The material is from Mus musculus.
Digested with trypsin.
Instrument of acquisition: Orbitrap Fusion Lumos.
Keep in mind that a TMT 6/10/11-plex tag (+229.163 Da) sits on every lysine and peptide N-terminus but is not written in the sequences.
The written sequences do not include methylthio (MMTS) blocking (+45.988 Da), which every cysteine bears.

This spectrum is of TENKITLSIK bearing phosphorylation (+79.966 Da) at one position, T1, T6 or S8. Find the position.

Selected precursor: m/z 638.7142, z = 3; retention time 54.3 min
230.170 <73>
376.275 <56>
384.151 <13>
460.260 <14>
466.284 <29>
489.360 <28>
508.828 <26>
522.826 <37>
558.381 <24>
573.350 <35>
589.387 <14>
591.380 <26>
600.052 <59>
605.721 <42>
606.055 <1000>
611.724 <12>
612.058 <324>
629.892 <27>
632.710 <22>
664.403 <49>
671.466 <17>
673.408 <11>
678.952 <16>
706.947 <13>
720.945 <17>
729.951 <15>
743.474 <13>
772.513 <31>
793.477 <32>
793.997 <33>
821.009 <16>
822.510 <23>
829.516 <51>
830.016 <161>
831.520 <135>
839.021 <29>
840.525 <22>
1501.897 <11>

The location is S8: TENKITLS(+79.97)IK. Checked against b6++ at 573.350 and b7++ at 629.892: S8 fits, no fit for T6. The evidence from b4++ at 466.284, b5++ at 522.826 and b6++ at 573.350 fits S8 and not T1.

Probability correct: 0.99
Peak identities:
ion	m/z
tag ion	230.170
y1+	376.275
b2+	460.260
b4++	466.284
y2+	489.360
b5++	522.826
y3-H3PO4+	558.381
b6++	573.350
parent-H3PO4+++	606.055
b7++	629.892
parent-H2O+++	632.710
b8-H3PO4++	664.403
y4-H3PO4+	671.466
y8-H3PO4++	678.952
b9-H3PO4++	720.945
y9-H3PO4++	743.474
y5-H3PO4+	772.513